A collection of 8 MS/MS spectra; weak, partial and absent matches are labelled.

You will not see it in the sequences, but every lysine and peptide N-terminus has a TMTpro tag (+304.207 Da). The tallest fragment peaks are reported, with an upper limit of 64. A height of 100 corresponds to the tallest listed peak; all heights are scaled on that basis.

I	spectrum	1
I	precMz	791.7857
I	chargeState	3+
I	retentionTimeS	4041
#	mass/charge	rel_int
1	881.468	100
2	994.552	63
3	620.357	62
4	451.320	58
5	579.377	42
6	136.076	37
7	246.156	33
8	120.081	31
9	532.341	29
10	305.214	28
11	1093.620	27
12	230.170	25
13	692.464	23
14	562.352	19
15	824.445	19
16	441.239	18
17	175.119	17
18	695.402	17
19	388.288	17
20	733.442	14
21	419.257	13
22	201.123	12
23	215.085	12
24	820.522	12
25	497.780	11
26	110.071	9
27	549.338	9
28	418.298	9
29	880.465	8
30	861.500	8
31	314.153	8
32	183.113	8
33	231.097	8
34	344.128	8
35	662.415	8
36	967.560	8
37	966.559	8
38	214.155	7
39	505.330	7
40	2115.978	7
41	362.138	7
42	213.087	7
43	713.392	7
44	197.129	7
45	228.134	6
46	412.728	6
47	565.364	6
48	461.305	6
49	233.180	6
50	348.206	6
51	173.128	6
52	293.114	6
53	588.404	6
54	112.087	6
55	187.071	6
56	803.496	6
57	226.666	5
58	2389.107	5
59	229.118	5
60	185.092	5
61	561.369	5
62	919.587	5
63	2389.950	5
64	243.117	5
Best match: NLYEGLVMTEVQIQK - 99%
Calculated mass: 2372.3271 Da
Error: +3.5 ppm
Matched intensity: 58%
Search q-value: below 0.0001
Annotation: 451.320 y1, 579.377 y2, 692.464 y3, 820.522 y4, 919.587 y5, 419.257 b1, 532.341 b2, 695.402 b3, 824.445 b4, 881.468 b5, 994.552 b6, 1093.620 b7, 561.369 y2-H2O, 562.352 y2-NH3, 803.496 y4-NH3, 966.559 a6, 187.071 int. EG, 201.123 int. EV-CO, 213.087 int. TE-H2O, 228.134 int. VQ, 229.118 int. EV, 231.097 int. TE, 293.114 int. YE, 344.128 int. MTE-H2O, 362.138 int. MTE, 136.076 imm(Y), 305.214 tag ion, 967.560 a6 13C

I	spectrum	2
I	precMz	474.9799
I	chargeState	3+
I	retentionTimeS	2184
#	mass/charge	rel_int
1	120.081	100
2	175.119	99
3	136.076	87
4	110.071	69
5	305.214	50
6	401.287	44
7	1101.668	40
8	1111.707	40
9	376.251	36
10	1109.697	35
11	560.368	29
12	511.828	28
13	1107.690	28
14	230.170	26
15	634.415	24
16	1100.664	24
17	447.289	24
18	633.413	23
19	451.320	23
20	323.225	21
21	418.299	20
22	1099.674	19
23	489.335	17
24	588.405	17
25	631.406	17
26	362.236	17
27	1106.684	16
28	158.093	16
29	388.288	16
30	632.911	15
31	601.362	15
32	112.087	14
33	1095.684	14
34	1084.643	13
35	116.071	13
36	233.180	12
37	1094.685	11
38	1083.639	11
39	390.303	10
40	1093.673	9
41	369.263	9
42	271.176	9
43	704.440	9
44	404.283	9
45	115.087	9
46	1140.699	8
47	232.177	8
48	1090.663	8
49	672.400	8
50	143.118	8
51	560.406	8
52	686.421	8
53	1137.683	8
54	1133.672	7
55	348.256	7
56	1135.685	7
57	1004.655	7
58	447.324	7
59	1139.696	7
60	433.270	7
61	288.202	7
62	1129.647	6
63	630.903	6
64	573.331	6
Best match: KIGDILR - 99%
Calculated mass: 1421.9215 Da
Error: -2.6 ppm
Matched intensity: 22%
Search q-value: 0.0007
Annotation: 175.119 y1, 288.202 y2, 401.287 y3, 573.331 y5, 686.421 y6, 369.263 b1^2+, 511.828 b4^2+, 158.093 y1-NH3, 271.176 y2-NH3, 112.087 imm(R-NH3), 305.214 tag ion

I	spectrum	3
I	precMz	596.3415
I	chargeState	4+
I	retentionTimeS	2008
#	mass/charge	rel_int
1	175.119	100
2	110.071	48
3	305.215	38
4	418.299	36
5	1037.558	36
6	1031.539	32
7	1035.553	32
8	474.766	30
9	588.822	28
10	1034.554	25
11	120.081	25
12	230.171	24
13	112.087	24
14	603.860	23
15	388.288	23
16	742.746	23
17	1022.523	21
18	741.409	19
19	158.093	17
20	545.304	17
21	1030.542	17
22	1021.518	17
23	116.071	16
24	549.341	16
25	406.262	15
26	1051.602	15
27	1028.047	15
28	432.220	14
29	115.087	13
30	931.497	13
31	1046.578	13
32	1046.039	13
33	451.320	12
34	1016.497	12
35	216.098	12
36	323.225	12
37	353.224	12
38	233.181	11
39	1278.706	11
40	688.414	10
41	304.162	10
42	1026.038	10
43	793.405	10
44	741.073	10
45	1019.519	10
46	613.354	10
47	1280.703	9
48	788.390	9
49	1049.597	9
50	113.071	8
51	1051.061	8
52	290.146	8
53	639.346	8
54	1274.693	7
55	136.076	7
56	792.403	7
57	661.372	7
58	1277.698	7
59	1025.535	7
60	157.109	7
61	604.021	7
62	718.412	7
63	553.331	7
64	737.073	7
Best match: LMRQDIDTQKIQER - 99%
Calculated mass: 2381.3346 Da
Error: +1.0 ppm
Matched intensity: 39%
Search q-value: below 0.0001
Annotation: 175.119 y1, 304.162 y2, 432.220 y3, 545.304 y4, 553.331 y6^2+, 603.860 y7^2+, 661.372 y8^2+, 418.299 b1, 549.341 b2, 353.224 b3^2+, 474.766 b5^2+, 588.822 b7^2+, 639.346 b8^2+, 613.354 b10^3+, 157.109 y1-H2O, 158.093 y1-NH3, 688.414 b3-NH3, 931.497 b5-NH3, 112.087 imm(R-NH3), 305.215 tag ion

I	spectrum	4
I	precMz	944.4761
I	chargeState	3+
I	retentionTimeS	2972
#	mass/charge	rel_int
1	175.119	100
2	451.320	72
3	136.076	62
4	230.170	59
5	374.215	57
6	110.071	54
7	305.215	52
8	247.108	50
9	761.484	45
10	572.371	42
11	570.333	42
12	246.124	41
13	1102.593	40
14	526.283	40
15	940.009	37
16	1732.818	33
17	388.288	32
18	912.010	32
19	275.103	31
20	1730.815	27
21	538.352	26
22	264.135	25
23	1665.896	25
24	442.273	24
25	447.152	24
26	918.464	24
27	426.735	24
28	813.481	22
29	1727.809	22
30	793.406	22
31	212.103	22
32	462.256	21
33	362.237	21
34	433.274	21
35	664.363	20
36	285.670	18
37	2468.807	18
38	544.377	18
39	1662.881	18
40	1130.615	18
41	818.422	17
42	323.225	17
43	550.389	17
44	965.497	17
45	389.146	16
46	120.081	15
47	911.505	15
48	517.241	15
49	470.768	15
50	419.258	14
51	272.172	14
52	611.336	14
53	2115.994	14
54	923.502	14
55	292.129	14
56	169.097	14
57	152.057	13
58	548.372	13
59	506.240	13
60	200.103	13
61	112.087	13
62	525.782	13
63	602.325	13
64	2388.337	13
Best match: HQPANAQIGLMEGNTFCTTLQPR - 90%
Calculated mass: 2830.4179 Da
Error: -4.0 ppm
Matched intensity: 29%
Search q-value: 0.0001
Annotation: 175.119 y1, 272.172 y2, 818.422 y7, 965.497 y8, 442.273 b1, 570.333 b2, 285.670 b2^2+, 426.735 b5^2+, 923.502 b6, 462.256 b6^2+, 526.283 b7^2+, 611.336 b9^2+, 602.325 b9-H2O^2+, 110.071 imm(H), 112.087 imm(R-NH3), 120.081 imm(F), 305.215 tag ion

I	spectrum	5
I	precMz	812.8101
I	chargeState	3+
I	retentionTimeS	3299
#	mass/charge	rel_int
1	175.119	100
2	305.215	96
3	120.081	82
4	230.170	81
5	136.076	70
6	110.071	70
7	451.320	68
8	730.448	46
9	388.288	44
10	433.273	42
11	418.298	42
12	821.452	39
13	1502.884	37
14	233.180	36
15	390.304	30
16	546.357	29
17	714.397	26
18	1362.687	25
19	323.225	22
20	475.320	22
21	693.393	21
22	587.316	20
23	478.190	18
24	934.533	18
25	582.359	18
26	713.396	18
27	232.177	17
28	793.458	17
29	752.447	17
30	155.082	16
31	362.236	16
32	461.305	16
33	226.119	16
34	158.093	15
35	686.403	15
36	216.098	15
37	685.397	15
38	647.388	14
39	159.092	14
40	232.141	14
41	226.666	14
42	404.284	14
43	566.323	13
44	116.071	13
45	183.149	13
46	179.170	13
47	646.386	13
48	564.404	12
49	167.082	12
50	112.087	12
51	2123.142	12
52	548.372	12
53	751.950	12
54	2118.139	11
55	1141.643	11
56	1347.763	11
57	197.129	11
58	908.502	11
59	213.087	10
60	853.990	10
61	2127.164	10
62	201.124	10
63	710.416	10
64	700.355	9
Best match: LGMSQIPQKDLLETVR - 90%
Calculated mass: 2435.4067 Da
Error: +0.7 ppm
Matched intensity: 34%
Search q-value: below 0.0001
Annotation: 175.119 y1, 730.448 y6, 1502.884 y10, 751.950 y10^2+, 418.298 b1, 475.320 b2, 693.393 b4, 821.452 b5, 934.533 b6, 853.990 b10^2+, 158.093 y1-NH3, 1141.643 b8-H2O, 390.304 a1, 793.458 a5, 112.087 imm(R-NH3), 305.215 tag ion, 752.447 y10^2+ 13C

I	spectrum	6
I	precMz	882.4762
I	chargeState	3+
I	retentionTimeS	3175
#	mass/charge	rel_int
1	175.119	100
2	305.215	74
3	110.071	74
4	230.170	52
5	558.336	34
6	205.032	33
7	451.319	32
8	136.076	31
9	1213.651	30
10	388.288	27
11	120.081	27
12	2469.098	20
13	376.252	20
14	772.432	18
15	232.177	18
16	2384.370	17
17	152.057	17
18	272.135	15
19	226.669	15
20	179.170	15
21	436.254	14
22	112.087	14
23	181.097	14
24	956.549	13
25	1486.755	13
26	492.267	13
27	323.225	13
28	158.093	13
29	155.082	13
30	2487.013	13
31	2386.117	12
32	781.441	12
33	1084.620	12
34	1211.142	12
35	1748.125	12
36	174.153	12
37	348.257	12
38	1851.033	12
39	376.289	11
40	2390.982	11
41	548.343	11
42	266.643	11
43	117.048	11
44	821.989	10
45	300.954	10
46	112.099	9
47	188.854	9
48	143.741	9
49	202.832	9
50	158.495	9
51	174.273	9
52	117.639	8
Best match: AM[+15.9949]KGFGTDEQAIVDVVANR - 90%
Calculated mass: 2644.4140 Da
Error: -2.7 ppm
Matched intensity: 38%
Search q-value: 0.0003
Annotation: 175.119 y1, 558.336 y5, 772.432 y7, 956.549 y9, 1084.620 y10, 1213.651 y11, 1486.755 y14, 376.252 b1, 158.093 y1-NH3, 272.135 y2-NH3, 348.257 a1, 112.087 imm(R-NH3), 120.081 imm(F), 305.215 tag ion

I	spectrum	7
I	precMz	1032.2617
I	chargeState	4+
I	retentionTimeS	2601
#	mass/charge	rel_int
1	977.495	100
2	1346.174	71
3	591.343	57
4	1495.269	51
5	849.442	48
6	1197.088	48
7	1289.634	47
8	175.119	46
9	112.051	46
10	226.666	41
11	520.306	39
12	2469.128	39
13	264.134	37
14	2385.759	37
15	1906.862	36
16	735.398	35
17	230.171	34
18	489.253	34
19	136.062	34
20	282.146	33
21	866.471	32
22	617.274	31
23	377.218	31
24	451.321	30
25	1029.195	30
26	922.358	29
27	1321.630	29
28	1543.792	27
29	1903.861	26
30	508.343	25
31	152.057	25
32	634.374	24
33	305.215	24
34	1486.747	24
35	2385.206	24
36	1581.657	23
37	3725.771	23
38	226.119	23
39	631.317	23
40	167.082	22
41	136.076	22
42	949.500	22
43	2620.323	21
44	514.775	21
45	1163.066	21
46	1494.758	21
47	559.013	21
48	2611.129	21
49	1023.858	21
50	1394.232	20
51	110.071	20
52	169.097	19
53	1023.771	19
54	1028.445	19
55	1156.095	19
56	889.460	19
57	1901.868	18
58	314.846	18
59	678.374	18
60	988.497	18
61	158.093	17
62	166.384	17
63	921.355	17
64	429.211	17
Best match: SQASGNQPPSILGQGGSAQNM[+15.9949]GPRPGAPSQGLFGQPSSR - 60%; else another sequence or form - 40%
Annotation: 175.119 y1, 631.317 y6, 1321.630 y27^2+, 520.306 b2, 591.343 b3, 678.374 b4, 735.398 b5, 849.442 b6, 977.495 b7, 158.093 y1-NH3, 429.211 y4-NH3, 889.460 y18-H2O^2+, 1163.066 y23-H2O^2+, 1289.634 y27-CH4SO^2+, 949.500 a7, 226.119 int. PGA, 264.134 int. PPS-H2O, 282.146 int. PPS, 305.215 tag ion

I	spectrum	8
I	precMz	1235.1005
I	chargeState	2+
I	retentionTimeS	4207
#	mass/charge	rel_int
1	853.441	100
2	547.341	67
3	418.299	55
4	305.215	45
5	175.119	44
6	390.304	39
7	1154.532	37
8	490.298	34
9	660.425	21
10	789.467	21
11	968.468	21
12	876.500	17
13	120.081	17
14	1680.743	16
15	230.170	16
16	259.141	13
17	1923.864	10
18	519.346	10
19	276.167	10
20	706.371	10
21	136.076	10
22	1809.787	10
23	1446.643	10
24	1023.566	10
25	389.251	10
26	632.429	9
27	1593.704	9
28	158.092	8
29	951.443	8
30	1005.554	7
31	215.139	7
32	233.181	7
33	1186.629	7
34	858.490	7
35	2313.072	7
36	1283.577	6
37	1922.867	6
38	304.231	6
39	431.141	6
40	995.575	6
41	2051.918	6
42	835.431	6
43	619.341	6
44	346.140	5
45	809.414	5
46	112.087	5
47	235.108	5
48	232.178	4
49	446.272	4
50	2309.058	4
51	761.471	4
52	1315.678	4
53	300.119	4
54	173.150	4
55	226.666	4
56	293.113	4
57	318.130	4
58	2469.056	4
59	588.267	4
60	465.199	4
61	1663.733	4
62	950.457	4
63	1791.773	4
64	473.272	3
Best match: IEIESFYEGEDFSETLTR - 99%
Calculated mass: 2468.1920 Da
Error: -2.2 ppm
Matched intensity: 91%
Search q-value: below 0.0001
Annotation: 175.119 y1, 276.167 y2, 389.251 y3, 490.298 y4, 619.341 y5, 706.371 y6, 853.441 y7, 968.468 y8, 1154.532 y10, 1283.577 y11, 1446.643 y12, 1593.704 y13, 1680.743 y14, 1809.787 y15, 1922.867 y16, 2051.918 y17, 418.299 b1, 547.341 b2, 660.425 b3, 789.467 b4, 876.500 b5, 1023.566 b6, 1186.629 b7, 1315.678 b8, 158.092 y1-NH3, 259.141 y2-NH3, 473.272 y4-NH3, 835.431 y7-H2O, 950.457 y8-H2O, 951.443 y8-NH3, 1791.773 y15-H2O, 858.490 b5-H2O, 1005.554 b6-H2O, 390.304 a1, 519.346 a2, 632.429 a3, 761.471 a4, 995.575 a6, 215.139 int. TL, 235.108 int. SF, 293.113 int. YE, 300.119 int. SET-H2O, 318.130 int. SET, 431.141 int. EGED, 465.199 int. FSET, 112.087 imm(R-NH3), 120.081 imm(F), 136.076 imm(Y), 305.215 tag ion, 1923.864 y16 13C

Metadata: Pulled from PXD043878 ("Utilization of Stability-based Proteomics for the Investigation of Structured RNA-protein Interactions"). Species of origin: Homo sapiens. Experimental condition: strain: LNCaP; material: nuclear lysate. For digestion, trypsin was used. Instrument: Orbitrap Exploris 480; fragmentation: HCD.